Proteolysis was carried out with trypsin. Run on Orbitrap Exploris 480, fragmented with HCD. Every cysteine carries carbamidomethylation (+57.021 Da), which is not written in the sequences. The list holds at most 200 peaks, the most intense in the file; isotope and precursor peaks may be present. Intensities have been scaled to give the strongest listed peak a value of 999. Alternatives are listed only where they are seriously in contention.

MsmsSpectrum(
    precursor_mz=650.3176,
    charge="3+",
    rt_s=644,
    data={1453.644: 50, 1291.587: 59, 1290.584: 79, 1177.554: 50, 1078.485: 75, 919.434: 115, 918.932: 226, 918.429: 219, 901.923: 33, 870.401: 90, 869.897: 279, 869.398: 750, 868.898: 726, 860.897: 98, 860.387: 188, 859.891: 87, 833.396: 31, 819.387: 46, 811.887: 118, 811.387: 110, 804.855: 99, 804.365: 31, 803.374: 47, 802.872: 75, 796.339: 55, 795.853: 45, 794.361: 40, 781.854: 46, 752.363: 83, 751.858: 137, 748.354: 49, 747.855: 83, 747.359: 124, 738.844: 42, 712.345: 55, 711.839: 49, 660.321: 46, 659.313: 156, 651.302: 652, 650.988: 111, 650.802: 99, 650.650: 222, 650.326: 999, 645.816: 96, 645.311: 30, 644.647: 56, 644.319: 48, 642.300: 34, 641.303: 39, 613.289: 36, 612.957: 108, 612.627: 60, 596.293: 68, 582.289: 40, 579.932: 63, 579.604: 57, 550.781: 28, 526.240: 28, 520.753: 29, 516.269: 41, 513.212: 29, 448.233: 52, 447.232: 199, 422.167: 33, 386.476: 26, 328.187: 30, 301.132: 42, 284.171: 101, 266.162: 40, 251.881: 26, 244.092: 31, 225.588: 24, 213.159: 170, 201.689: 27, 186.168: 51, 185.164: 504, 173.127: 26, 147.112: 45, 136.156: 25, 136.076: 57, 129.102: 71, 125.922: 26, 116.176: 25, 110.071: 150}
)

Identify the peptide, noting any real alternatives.
IVDQANRPHCVPDYHK
P(correct): 99%

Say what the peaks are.
110.07: immonium H
129.10: y1-H2O
136.08: immonium Y
147.11: y1
185.16: a2
186.17: a2+i
213.16: b2
244.09: int(DQ)
266.16: y2-H2O
284.17: y2
328.19: b3
447.23: y3
448.23: y3+i
513.21: int(PDYH)
516.27: b9²⁺
579.60: y14³⁺
596.29: b10²⁺
612.63: y15³⁺
612.96: y15³⁺+i
613.29: y15³⁺+2i
641.30: y5-H2O
644.32: p-H2O³⁺
645.82: b11²⁺
659.31: y5
660.32: y5+i
711.84: y11²⁺
712.35: y11²⁺+i
738.84: y12-NH3²⁺
747.36: y12²⁺
747.86: y12²⁺+i
748.35: y12²⁺+2i
751.86: b13²⁺
752.36: b13²⁺+i
802.87: y13-NH3²⁺
803.37: y13-NH3²⁺+i
811.39: y13²⁺
811.89: y13²⁺+i
833.40: b14²⁺
859.89: y14-H2O²⁺
860.39: y14-NH3²⁺
868.90: y14²⁺
869.40: y14²⁺+i
869.90: y14²⁺+2i
870.40: y14²⁺+3i
901.92: b15²⁺
918.43: y7
919.43: y7+i